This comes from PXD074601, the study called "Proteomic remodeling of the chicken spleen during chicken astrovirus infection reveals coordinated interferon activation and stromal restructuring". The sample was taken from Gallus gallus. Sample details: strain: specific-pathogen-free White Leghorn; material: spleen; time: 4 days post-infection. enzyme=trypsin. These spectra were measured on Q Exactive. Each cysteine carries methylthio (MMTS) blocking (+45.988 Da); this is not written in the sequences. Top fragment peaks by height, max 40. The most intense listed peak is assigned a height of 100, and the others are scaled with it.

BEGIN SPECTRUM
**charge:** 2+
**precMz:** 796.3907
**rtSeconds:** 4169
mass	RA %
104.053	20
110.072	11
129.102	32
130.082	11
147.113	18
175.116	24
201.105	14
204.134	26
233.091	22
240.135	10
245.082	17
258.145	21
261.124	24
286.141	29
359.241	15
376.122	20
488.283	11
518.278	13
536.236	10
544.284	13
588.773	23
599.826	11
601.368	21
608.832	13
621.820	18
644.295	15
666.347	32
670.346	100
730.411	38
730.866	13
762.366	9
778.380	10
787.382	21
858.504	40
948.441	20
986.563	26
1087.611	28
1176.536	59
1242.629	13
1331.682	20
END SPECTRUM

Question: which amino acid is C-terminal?
Arginine [R].

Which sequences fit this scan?
MEDETQKELEALR (prob. 90%)

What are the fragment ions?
[(359.241, "y3"), (488.283, "y4"), (601.368, "y5"), (730.411, "y6"), (858.504, "y7"), (986.563, "y8"), (1087.611, "y9"), (608.832, "y10++"), (1331.682, "y11"), (666.347, "y11++"), (730.866, "y12++"), (376.122, "b3"), (599.826, "y10-H2O++"), (787.382, "p-H2O++"), (240.135, "KE-H2O internal"), (258.145, "KE internal"), (104.053, "immonium M")]
Probable second peptide in the scan: DGIEPMWEDEKNK (2+, m/z 795.86): y1 147.113, b3 286.141, y6 762.366, y7 948.441, y9 1176.536